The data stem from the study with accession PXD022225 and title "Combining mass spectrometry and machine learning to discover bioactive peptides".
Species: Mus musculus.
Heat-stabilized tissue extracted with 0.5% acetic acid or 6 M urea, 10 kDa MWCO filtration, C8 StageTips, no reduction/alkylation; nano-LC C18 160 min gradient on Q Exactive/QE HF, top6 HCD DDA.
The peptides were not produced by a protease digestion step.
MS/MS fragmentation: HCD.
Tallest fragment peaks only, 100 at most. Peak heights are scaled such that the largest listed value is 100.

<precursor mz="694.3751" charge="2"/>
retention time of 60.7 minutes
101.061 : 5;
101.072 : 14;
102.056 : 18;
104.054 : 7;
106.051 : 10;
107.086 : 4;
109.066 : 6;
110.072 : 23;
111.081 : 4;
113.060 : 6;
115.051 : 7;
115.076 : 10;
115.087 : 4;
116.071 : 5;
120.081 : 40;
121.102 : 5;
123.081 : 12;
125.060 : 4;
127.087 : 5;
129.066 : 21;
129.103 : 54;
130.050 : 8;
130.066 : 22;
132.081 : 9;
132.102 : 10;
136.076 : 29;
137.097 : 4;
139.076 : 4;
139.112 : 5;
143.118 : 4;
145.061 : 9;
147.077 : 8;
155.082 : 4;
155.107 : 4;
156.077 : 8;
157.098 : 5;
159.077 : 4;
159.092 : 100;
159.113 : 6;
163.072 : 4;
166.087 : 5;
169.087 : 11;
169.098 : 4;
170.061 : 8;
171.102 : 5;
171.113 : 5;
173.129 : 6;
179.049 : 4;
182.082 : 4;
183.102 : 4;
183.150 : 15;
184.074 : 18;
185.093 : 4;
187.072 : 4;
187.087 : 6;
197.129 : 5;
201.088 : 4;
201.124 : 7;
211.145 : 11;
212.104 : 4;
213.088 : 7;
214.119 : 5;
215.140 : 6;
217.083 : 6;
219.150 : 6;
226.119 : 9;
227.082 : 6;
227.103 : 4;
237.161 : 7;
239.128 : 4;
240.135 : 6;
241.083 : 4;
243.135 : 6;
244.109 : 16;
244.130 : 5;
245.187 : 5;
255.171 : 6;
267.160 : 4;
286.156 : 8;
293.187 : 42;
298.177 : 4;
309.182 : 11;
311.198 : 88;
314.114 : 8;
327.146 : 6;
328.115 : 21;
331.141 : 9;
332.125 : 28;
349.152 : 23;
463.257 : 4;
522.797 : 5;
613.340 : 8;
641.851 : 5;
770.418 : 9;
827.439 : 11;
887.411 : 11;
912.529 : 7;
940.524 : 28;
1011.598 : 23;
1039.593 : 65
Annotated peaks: Q immonium (101.07), y1 (106.05), y2-H2O (145.06), W immonium (159.09), y2 (163.07), y3-H2O (331.14), y3 (349.15), b11++ (613.34), b12++ (641.85), b7 (770.42), b8 (827.44), a9 (912.53), b9 (940.52), a10 (1011.60), b10 (1039.59)
Likeliest peptide: VRSIQADGLVWGS
Confidence: 99%
Also possible: none found
Monoisotopic mass: 1386.7256 Da
Matched intensity: 27%
Cleavages seen: 6 of 12
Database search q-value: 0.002
Measured neutral mass: 1386.736 Da
Residues whose order the peaks leave open: V1-D7